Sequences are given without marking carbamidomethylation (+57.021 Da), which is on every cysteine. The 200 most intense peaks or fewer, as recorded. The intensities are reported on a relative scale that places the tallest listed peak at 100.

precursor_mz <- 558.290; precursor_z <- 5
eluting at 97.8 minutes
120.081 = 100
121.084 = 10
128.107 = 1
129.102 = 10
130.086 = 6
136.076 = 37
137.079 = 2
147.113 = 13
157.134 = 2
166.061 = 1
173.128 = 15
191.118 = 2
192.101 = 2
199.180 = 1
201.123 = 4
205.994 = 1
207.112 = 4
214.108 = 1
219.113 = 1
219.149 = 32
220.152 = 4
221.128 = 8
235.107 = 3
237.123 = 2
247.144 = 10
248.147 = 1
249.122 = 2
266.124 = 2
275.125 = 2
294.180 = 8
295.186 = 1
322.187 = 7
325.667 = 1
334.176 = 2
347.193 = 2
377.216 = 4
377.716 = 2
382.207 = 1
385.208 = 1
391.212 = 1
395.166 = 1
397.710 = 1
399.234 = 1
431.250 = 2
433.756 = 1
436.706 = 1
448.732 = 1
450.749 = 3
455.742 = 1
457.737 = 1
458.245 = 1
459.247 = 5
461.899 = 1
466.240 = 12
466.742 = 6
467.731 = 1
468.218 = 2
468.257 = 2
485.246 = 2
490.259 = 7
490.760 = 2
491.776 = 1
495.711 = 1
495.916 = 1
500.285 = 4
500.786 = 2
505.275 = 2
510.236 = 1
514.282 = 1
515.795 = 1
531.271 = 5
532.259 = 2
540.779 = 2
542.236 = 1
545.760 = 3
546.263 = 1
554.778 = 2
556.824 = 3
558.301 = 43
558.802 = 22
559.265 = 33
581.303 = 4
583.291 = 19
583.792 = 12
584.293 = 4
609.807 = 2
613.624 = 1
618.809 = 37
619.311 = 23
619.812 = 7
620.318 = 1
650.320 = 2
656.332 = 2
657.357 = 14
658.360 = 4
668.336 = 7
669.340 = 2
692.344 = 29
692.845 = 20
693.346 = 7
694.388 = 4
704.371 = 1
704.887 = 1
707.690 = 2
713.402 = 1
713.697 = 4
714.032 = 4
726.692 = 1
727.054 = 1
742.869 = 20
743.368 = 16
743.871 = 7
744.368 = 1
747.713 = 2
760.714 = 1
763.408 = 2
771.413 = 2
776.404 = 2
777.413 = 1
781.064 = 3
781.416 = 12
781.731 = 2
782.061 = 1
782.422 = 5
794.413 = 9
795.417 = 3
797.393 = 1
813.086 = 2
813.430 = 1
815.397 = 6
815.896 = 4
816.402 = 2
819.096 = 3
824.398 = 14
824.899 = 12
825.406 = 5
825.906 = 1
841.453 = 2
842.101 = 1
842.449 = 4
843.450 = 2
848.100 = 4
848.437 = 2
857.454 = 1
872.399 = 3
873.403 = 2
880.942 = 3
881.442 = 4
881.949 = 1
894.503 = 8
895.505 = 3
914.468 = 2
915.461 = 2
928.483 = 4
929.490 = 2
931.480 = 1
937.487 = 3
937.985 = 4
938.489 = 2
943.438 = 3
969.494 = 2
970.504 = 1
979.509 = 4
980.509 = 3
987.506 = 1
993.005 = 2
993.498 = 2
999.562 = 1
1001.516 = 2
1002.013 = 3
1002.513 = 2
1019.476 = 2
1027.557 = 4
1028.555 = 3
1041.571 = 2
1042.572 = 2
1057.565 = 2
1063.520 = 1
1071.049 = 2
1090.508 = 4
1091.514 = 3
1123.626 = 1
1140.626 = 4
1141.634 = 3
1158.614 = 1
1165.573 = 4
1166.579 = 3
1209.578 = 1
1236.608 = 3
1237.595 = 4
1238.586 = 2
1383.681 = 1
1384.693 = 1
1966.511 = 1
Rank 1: VFSLTTHQLLYTFAGEHARSSFFK (secure, 99%)
PTMs: none
Calculated mass: 2786.4180 Da
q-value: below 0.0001
Source protein: DmX-like protein 2 isoform X1 (LOC113503468, A0A7E5WLM7)
Position in protein: 3124-3147
Taxon: Trichoplusia ni
Marked peaks:
  120.081 imm. F
  618.809 y11^2
  136.076 imm. Y
  219.149 a2
  692.344 y12^2
  619.311 y11^2 M+1
  742.869 y13^2
  692.845 y12^2 M+1
  583.291 y10^2
  743.368 y13^2 M+1
  173.128 internal SL-CO
  824.398 y14^2
  147.113 y1
  583.792 y10^2 M+1
  824.899 y14^2 M+1
  247.144 b2
  129.102 y1-H2O
  121.084 imm. F M+1
  221.128 y3^2
  294.180 y2
  619.812 y11^2 M+2
  743.871 y13^2 M+2
  490.259 y8^2
  693.346 y12^2 M+2
  130.086 y1-NH3
  815.397 y14-H2O^2
  825.406 y14^2 M+2
  207.112 internal FS-CO
  1027.557 b9
  842.449 y7
  979.509 y8
  815.896 y14-H2O^2 M+1
  881.442 y15^2 M+1
  928.483 y16-H2O^2
  713.697 y18^3
  201.123 internal SL
  584.293 y10^2 M+2
  714.032 y18^3 M+1
  220.152 a2 M+1
  937.985 y16^2 M+1
  1165.573 y10
  1236.608 y11
  880.942 y15^2
  1002.013 y17^2 M+1
  781.064 y20^3
  980.509 y8 M+1
  1166.579 y10 M+1
  1028.555 b9 M+1
  235.107 internal FS
  937.487 y16^2
  1001.516 y17^2
  468.218 internal TTHQ
  490.760 y8^2 M+1
  137.079 imm. Y M+1
  914.468 b8
  993.498 y17-NH3^2 M+1
  191.118 internal FA-CO
  1002.513 y17^2 M+2
  249.122 internal TF
  938.489 y16^2 M+2
  266.124 internal HQ
  993.005 y17-NH3^2
  609.807 y11-H2O^2
  334.176 b3
  771.413 y6
  505.275 b9-H2O^2
  554.778 y9^2
  843.450 y7 M+1
  816.402 y14-H2O^2 M+2
  461.899 y12^3
  1384.693 y12 M+1
  248.147 b2 M+1
  514.282 b9^2
  825.906 y14^2 M+3
  999.562 a9
  620.318 y11^2 M+3
  219.113 internal FA
  881.949 y15^2 M+2
  457.737 b8^2
  448.732 b8-H2O^2
  744.368 y13^2 M+3
  395.166 internal AGEH
  1383.681 y12
  295.186 y2 M+1

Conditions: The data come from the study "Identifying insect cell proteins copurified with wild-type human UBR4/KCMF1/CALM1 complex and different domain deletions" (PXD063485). The material is from Trichoplusia ni. The sample: strain: High Five cells; material: purified recombinant human UBR4/KCMF1/CALM1 complex with copurified insect proteins; extract: HisTrap affinity and size-exclusion purification. The digestion used trypsin. Data were collected with HCD fragmentation on Orbitrap Exploris 480.